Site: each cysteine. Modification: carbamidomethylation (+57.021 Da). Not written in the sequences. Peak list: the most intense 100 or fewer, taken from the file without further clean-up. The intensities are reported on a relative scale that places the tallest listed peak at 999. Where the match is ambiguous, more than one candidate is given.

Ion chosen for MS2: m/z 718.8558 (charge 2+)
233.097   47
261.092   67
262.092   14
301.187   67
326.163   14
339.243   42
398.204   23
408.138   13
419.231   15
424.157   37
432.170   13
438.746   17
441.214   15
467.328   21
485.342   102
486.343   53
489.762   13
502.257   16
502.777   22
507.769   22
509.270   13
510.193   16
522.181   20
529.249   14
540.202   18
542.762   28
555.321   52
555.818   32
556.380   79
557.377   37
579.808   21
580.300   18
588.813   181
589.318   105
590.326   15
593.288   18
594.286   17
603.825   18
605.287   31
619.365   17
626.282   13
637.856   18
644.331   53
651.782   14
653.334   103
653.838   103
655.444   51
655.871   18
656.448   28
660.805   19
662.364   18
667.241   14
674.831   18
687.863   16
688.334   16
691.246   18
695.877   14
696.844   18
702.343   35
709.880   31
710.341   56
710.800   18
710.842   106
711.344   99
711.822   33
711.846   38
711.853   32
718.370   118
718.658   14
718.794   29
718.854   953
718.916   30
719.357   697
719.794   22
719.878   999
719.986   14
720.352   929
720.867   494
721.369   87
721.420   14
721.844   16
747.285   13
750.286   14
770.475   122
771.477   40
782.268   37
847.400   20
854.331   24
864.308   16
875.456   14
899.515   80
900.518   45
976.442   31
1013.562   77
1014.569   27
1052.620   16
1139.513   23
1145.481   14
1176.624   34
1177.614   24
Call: MEYNEDVAPLKK, probability 99%
Modifications: none
Explained intensity: 44%
Bond coverage: 8 of 11
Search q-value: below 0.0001
Measured neutral mass: 1435.697 Da
Residues whose order the peaks leave open: P9-K12
Ion assignments:
718.854 → parent 2+
719.357 → parent 2+ iso1
588.813 → y10 2+
770.475 → y7
589.318 → y10 2+ iso1
653.334 → y11 2+
653.838 → y11 2+ iso1
485.342 → y4
899.515 → y8
556.380 → y5
1013.562 → y9
261.092 → b2
710.341 → parent-NH3 2+
644.331 → y11-H2O 2+
486.343 → y4 iso1
655.444 → y6
233.097 → a2
900.518 → y8 iso1
771.477 → y7 iso1
424.157 → b3
782.268 → b6
1176.624 → y10
656.448 → y6 iso1
1014.569 → y9 iso1
579.808 → y10-H2O 2+
522.181 → internal YNED
580.300 → y10-NH3 2+
864.308 → b7-NH3
667.241 → b5
1145.481 → b10-NH3

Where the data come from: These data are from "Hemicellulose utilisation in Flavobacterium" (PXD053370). The sample comes from Flavobacterium sp. F52. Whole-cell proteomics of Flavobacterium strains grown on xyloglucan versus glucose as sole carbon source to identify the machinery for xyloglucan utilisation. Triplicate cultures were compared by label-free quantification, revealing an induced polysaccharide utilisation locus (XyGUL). Protease used: trypsin. Data acquired on Orbitrap Fusion.